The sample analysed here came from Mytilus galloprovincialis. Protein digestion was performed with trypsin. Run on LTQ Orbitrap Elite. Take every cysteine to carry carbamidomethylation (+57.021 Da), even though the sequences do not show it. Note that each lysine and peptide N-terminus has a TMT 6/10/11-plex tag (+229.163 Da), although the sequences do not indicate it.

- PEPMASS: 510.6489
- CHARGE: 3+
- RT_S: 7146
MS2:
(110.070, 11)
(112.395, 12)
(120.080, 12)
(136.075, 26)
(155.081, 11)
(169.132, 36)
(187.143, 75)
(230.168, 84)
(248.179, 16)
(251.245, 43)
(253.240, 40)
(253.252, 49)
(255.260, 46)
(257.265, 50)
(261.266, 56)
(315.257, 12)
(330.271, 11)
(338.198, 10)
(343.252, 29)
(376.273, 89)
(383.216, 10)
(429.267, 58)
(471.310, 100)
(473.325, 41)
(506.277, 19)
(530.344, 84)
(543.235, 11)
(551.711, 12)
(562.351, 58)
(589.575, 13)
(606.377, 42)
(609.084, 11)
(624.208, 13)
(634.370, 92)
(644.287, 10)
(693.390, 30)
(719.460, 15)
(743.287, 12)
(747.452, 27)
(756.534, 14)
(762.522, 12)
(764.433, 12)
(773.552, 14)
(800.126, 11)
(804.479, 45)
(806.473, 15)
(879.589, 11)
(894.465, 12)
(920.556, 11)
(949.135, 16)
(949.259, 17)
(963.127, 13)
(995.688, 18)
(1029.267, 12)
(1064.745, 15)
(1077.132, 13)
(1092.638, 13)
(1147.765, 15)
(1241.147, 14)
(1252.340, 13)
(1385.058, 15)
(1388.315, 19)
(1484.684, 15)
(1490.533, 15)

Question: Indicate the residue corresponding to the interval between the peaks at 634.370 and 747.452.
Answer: Taking the difference yields 113.082, in agreement with leucine or isoleucine (L/I), residue mass 113.084.

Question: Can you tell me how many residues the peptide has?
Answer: Residues: 10.

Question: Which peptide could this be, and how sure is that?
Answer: IQYIGPVGPK (99%)

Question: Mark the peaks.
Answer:
376.273: y1
473.325: y2
530.344: y3
343.252: b1
471.310: b2
634.370: b3
747.452: b4
804.479: b5
315.257: a1
606.377: a3
719.460: a4
136.075: Imm-Y
230.168: tag ion

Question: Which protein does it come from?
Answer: ADP-dependent glucokinase (MGAL_10B023271, A0A8B6C5E6), residues 156 to 165.